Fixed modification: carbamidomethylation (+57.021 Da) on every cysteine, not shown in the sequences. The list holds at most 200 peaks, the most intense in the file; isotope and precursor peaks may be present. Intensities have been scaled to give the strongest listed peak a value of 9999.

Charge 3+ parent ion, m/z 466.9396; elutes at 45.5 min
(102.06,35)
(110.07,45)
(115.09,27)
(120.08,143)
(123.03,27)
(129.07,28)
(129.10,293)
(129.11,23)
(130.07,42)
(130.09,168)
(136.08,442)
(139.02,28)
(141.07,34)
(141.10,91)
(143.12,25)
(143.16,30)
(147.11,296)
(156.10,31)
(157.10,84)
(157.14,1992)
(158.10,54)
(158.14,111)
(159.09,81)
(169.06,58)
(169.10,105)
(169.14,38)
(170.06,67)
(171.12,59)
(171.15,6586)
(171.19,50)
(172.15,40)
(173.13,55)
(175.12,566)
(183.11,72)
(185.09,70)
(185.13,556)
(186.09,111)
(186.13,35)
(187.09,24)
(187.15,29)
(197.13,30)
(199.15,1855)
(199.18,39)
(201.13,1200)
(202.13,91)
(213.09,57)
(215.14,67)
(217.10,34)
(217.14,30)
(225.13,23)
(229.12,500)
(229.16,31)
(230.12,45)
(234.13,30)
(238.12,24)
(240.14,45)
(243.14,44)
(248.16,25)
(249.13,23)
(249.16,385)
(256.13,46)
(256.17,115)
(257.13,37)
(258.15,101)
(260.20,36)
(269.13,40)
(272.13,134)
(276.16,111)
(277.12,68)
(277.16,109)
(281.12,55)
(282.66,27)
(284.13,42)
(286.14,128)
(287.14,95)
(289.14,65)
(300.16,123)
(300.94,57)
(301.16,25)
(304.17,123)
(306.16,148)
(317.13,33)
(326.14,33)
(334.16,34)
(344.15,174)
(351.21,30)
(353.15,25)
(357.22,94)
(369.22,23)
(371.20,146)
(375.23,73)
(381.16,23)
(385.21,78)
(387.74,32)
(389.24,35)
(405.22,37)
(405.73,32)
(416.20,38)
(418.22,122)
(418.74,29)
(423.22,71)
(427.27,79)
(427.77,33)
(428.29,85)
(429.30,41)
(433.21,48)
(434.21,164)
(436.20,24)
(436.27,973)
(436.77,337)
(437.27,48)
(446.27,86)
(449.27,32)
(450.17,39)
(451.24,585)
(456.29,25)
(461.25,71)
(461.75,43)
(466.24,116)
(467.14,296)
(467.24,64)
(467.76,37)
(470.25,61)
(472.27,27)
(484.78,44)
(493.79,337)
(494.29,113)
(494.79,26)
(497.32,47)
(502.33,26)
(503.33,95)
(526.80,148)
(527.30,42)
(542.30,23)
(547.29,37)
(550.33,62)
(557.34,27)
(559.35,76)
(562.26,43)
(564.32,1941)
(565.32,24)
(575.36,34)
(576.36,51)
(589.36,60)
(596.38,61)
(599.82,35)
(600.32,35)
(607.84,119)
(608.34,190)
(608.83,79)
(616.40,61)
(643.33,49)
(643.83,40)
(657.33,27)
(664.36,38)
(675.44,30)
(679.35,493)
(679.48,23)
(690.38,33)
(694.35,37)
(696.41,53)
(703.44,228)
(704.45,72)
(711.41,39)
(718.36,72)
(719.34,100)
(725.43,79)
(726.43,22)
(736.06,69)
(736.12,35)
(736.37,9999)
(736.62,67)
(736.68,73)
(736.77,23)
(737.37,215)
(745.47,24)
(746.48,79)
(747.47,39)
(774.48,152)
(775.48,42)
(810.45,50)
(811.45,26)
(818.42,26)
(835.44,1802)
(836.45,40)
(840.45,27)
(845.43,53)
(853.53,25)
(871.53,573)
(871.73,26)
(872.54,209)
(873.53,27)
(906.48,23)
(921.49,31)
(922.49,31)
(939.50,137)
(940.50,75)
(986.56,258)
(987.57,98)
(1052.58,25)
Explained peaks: 147.11 y1 | 276.16 y2 | 375.23 y3 | 503.33 y4 | 616.40 y5 | 703.44 y6 | 774.48 y7 | 387.74 y7(2+) | 871.53 y8 | 436.27 y8(2+) | 986.56 y9 | 493.79 y9(2+) | 550.33 y10(2+) | 607.84 y11(2+) | 185.13 b2 | 300.16 b3 | 129.10 y1-H2O | 130.09 y1-NH3 | 258.15 y2-H2O | 357.22 y3-H2O | 853.53 y8-H2O | 427.27 y8-H2O(2+) | 484.78 y9-H2O(2+) | 157.14 a2 | 102.06 E immonium | 158.14 a2 isotope | 186.13 b2 isotope | 301.16 b3 isotope | 427.77 y8-H2O(2+) isotope | 436.77 y8(2+) isotope | 437.27 y8(2+) 2nd isotope | 704.45 y6 isotope | 775.48 y7 isotope | 872.54 y8 isotope | 987.57 y9 isotope
Call: ALDIDPASIKVEK [0.99]
Molecular formula: C62H107N15O21; Precursor mass error: +14.5 ppm; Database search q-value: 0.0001
Looks chimeric with: VVGDIFER (2+), giving 175.12 y1 | 199.15 b2 | 256.17 b3 | 304.17 y2 | 371.20 b4 | 451.24 y3 | 564.32 y4 | 679.35 y5 | 736.37 y6 | 835.44 y7

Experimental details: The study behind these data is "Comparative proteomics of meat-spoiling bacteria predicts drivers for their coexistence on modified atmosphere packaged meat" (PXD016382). Sample details: material: bacterial cells; medium: meat simulation medium; time: exponential growth phase. Digestion of the proteins employed trypsin. MS/MS on Q Exactive HF-X, fragmentation by HCD.